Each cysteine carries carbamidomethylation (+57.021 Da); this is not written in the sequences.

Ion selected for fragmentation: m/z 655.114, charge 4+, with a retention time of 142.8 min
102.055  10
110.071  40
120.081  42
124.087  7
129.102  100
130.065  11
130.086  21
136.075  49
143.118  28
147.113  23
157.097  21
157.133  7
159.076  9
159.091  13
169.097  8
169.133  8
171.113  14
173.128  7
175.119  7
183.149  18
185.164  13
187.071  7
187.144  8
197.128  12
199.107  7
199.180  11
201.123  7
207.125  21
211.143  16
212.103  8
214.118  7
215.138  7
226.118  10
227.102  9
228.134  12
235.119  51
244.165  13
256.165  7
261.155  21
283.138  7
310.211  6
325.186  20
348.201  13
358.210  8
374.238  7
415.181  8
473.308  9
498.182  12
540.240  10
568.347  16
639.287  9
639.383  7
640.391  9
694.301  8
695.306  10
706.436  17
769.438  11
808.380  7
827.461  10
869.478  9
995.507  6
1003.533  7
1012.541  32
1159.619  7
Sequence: VGVAYKLDGEIIPHIPANQEVLNK
Est. probability: 90%
Modifications: none
Calculated monoisotopic mass: 2616.4275 Da
Protein: Adenylosuccinate synthetase isozyme 2 (ADSS2, P30520)
Protein's organism: Homo sapiens
Fragment annotation:
y1+ +K	147.113
y2+ +N	261.155
y3+ +L	374.238
y4+ +V	473.308
y9+	1012.541
b2+ +VG	157.097
b3+ +V	256.165
y1-NH3+	130.086
y9-NH3+	995.507
a2+	129.102
int(GVA)	228.134
int(PAN)	283.138
int(IPH)	348.201
int(LDGE)	415.181
int(PANQE)	540.240
immonium E	102.055
immonium H	110.071
immonium Y	136.075

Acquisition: Derived from Homo sapiens. Systematic proteome study of the inflammatory response of primary human endothelial cells and fibroblasts stimulated with interleukin 1-beta, with cells fractionated into secreted, cytoplasmic and nuclear proteins. This dataset holds the cytoplasmic fraction of stimulated umbilical vein endothelial cells only; unstimulated controls are in a separate dataset. Sample conditions: strain: HUVEC (primary human umbilical vein endothelial cells); material: endothelial cells; treatment: interleukin 1-beta; extract: cytoplasmic fraction; method: Q Exactive, data-dependent acquisition, label-free. Enzyme used for proteolysis: trypsin. The peptide ions were fragmented by HCD.